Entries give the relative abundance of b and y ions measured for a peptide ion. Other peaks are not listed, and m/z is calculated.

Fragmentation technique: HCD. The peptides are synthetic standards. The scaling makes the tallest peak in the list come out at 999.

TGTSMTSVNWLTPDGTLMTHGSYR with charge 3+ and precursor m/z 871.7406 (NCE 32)
159.08 ... 138 = b2
175.12 ... 91 = y1
260.12 ... 71 = b3
347.16 ... 35 = b4
425.21 ... 31 = y3
426.20 ... 25 = y7^2
482.24 ... 182 = y4
482.74 ... 33 = y8^2
561.77 ... 122 = y10^2
619.29 ... 219 = y11^2
619.29 ... 219 = y5
667.81 ... 557 = y12^2
718.34 ... 283 = y13^2
720.34 ... 225 = y6
774.88 ... 57 = y14^2
851.38 ... 250 = y7
867.92 ... 43 = y15^2
879.39 ... 55 = b9
924.94 ... 33 = y16^2
964.47 ... 145 = y8
974.47 ... 31 = y17^2
1065.47 ... 72 = b10
1068.51 ... 53 = y19^2
1122.54 ... 293 = y10
1177.55 ... 24 = y21^2
1237.56 ... 138 = y11
1334.62 ... 999 = y12
1435.66 ... 316 = y13
1548.75 ... 123 = y14

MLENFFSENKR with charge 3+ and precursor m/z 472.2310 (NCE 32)
152.11 ... 5 = y2^2
175.12 ... 194 = y1
209.13 ... 14 = y3^2
245.13 ... 160 = b2
273.65 ... 6 = y4^2
303.21 ... 54 = y2
317.17 ... 77 = y5^2
374.17 ... 19 = b3
390.70 ... 148 = y6^2
417.26 ... 174 = y3
464.24 ... 208 = y7^2
488.22 ... 31 = b4
521.26 ... 290 = y8^2
546.30 ... 198 = y4
585.78 ... 346 = y9^2
633.33 ... 999 = y5
635.29 ... 36 = b5
642.32 ... 252 = y10^2
780.40 ... 727 = y6
927.47 ... 259 = y7
1041.51 ... 163 = y8
1170.55 ... 29 = y9

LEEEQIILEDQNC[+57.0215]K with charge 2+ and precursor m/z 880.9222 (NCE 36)
147.11 ... 67 = y1
243.13 ... 999 = b2
307.14 ... 438 = y2
372.18 ... 371 = b3
421.19 ... 465 = y3
501.22 ... 209 = b4
549.24 ... 323 = y4
629.28 ... 222 = b5
664.27 ... 567 = y5
742.36 ... 126 = b6
793.31 ... 539 = y6
906.40 ... 899 = y7
1019.48 ... 779 = y8
1132.57 ... 276 = y9
1260.63 ... 69 = y10
1518.71 ... 18 = y12

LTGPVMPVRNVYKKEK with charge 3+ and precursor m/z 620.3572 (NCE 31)
147.11 ... 89 = y1
215.14 ... 315 = b2
272.16 ... 6 = b3
276.16 ... 99 = y2
404.25 ... 170 = y3
532.35 ... 55 = y4
582.35 ... 9 = y9^2
599.32 ... 13 = b6
630.87 ... 474 = y10^2
695.41 ... 51 = y5
696.40 ... 426 = y11^2
745.93 ... 195 = y12^2
794.46 ... 221 = y13^2
795.44 ... 100 = b8
822.97 ... 999 = y14^2
856.98 ... 12 = b15^2
873.49 ... 411 = y15^2
1260.74 ... 44 = y10

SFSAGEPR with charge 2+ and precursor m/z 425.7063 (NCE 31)
175.12 ... 60 = y1
235.11 ... 209 = b2
272.17 ... 320 = y2
322.14 ... 48 = b3
458.24 ... 245 = y4
529.27 ... 219 = y5
616.30 ... 999 = y6

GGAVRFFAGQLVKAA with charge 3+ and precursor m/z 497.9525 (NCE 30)
115.05 ... 106 = b2
161.09 ... 176 = y2
186.09 ... 538 = b3
221.13 ... 44 = b5^2
251.17 ... 91 = y5^2
285.16 ... 86 = b4
289.19 ... 999 = y3
368.20 ... 98 = b7^2
388.26 ... 779 = y4
403.72 ... 99 = b8^2
432.23 ... 51 = b9^2
496.26 ... 78 = b10^2
501.34 ... 815 = y5
552.80 ... 51 = b11^2
588.33 ... 264 = b6
604.35 ... 105 = y11^2
629.40 ... 129 = y6
653.89 ... 148 = y12^2
686.42 ... 329 = y7
689.40 ... 95 = y13^2
735.39 ... 604 = b7
757.46 ... 140 = y8
806.43 ... 741 = b8
863.45 ... 426 = b9
991.51 ... 333 = b10

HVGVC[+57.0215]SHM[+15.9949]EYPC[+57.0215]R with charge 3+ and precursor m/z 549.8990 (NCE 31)
175.12 ... 133 = y1
237.13 ... 902 = b2
294.16 ... 17 = b3
335.15 ... 17 = y2
389.18 ... 367 = b7^2
393.22 ... 53 = b4
432.20 ... 558 = y3
436.18 ... 19 = y6^2
462.69 ... 162 = b8^2
504.70 ... 149 = y7^2
527.22 ... 132 = b9^2
548.22 ... 65 = y8^2
553.26 ... 65 = b5
595.27 ... 396 = y4
608.75 ... 82 = b10^2
628.24 ... 218 = y9^2
640.29 ... 178 = b6
677.77 ... 38 = y10^2
706.28 ... 999 = y11^2
724.31 ... 874 = y5
755.82 ... 382 = y12^2
777.35 ... 37 = b7
871.34 ... 258 = y6
1008.40 ... 46 = y7
1095.43 ... 59 = y8
1255.47 ... 14 = y9

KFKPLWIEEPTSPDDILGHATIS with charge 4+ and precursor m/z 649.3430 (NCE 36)
106.05 ... 999 = y1
110.07 ... 346 = immonium H
219.13 ... 303 = y2
276.17 ... 154 = b2
349.70 ... 17 = y7^2
391.22 ... 40 = y4
391.22 ... 40 = b9^3
400.74 ... 54 = b6^2
404.27 ... 160 = b3
457.29 ... 80 = b7^2
521.81 ... 104 = b8^2
528.28 ... 62 = y5
569.79 ... 105 = y11^2
585.30 ... 202 = y6
586.33 ... 397 = b9^2
595.30 ... 42 = b15^3
614.40 ... 73 = b5
634.86 ... 88 = b10^2
685.38 ... 99 = b11^2
698.38 ... 214 = y7
728.90 ... 180 = b12^2
777.42 ... 323 = b13^2
800.48 ... 153 = b6
811.47 ... 48 = y8
834.94 ... 25 = b14^2
892.45 ... 215 = b15^2
913.57 ... 121 = b7
926.49 ... 53 = y9
948.99 ... 26 = b16^2
1042.61 ... 96 = b8
1171.65 ... 229 = b9

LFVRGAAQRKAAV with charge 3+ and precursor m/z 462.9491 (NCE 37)
118.09 ... 999 = y1
189.12 ... 354 = y2
261.16 ... 55 = b2
422.25 ... 76 = b8^2
500.30 ... 51 = b9^2
514.31 ... 87 = y10^2
563.84 ... 307 = y11^2
564.34 ... 342 = b10^2
599.86 ... 55 = b11^2
635.38 ... 83 = b12^2
637.38 ... 610 = y12^2
644.39 ... 205 = b6
743.45 ... 28 = y7
871.51 ... 48 = y9

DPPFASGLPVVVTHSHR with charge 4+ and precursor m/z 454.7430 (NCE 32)
175.12 ... 188 = y1
200.11 ... 8 = y3^2
213.09 ... 90 = b2
246.13 ... 12 = y6^3
268.64 ... 113 = y4^2
310.14 ... 56 = b3
312.18 ... 81 = y2
312.18 ... 81 = y8^3
319.16 ... 208 = y5^2
344.53 ... 850 = y9^3
368.70 ... 227 = y6^2
399.21 ... 289 = y3
418.23 ... 662 = y7^2
430.24 ... 6 = y12^3
457.21 ... 82 = b4
467.76 ... 375 = y8^2
516.29 ... 999 = y9^2
528.25 ... 90 = b5
535.29 ... 9 = y15^3
536.27 ... 284 = y4
572.83 ... 10 = y10^2
601.34 ... 15 = y11^2
615.28 ... 26 = b6
637.32 ... 594 = y5
644.86 ... 21 = y12^2
672.30 ... 769 = b7
680.38 ... 22 = y13^2
736.38 ... 485 = y6
753.91 ... 9 = y14^2
785.38 ... 323 = b8
835.45 ... 420 = y7
934.52 ... 74 = y8
981.50 ... 4 = b10
1031.57 ... 56 = y9

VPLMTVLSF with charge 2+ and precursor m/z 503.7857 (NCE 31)
166.09 ... 926 = y1
197.13 ... 999 = b2
253.12 ... 943 = y2
310.21 ... 216 = b3
542.30 ... 808 = b5
641.37 ... 308 = b6

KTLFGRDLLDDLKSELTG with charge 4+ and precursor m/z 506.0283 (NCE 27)
177.09 ... 728 = y2
230.15 ... 41 = b2
409.73 ... 47 = b7^2
466.27 ... 63 = b8^2
505.96 ... 113 = b13^3
522.81 ... 98 = b9^2
577.98 ... 628 = b15^3
580.33 ... 137 = b10^2
615.68 ... 999 = b16^3
634.34 ... 104 = y6
637.84 ... 637 = b11^2
649.36 ... 143 = b17^3
694.38 ... 511 = b12^2
758.43 ... 284 = b13^2
866.47 ... 88 = b15^2

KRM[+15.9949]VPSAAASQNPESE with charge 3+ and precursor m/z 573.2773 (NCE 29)
148.06 ... 152 = y1
235.09 ... 389 = y2
266.16 ... 4 = b4^2
314.68 ... 4 = b5^2
358.20 ... 5 = b6^2
364.14 ... 6 = y3
393.72 ... 20 = b7^2
429.24 ... 44 = b8^2
432.24 ... 3 = b3
461.19 ... 185 = y4
464.76 ... 86 = b9^2
508.27 ... 71 = b10^2
531.31 ... 37 = b4
572.30 ... 258 = b11^2
575.23 ... 13 = y5
629.32 ... 999 = b12^2
677.85 ... 37 = b13^2
715.39 ... 9 = b6
742.37 ... 281 = b14^2
785.89 ... 45 = b15^2
857.47 ... 24 = b8
928.50 ... 32 = b9
1015.54 ... 11 = b10
1143.59 ... 14 = b11
1257.64 ... 10 = b12

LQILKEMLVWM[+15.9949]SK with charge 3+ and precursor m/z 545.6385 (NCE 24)
147.11 ... 11 = y1
234.14 ... 31 = y2
242.15 ... 404 = b2
333.67 ... 72 = y5^2
355.23 ... 75 = b3
381.18 ... 54 = y3
428.75 ... 32 = b7^2
468.32 ... 25 = b4
485.29 ... 26 = b8^2
534.83 ... 28 = b9^2
567.26 ... 390 = y4
584.30 ... 126 = y9^2
640.84 ... 298 = y10^2
666.33 ... 377 = y5
697.38 ... 999 = y11^2
725.46 ... 54 = b6
761.41 ... 185 = y12^2
779.41 ... 121 = y6
856.50 ... 178 = b7
910.45 ... 46 = y7
969.58 ... 122 = b8
1039.50 ... 75 = y8
1068.65 ... 22 = b9
1167.59 ... 25 = y9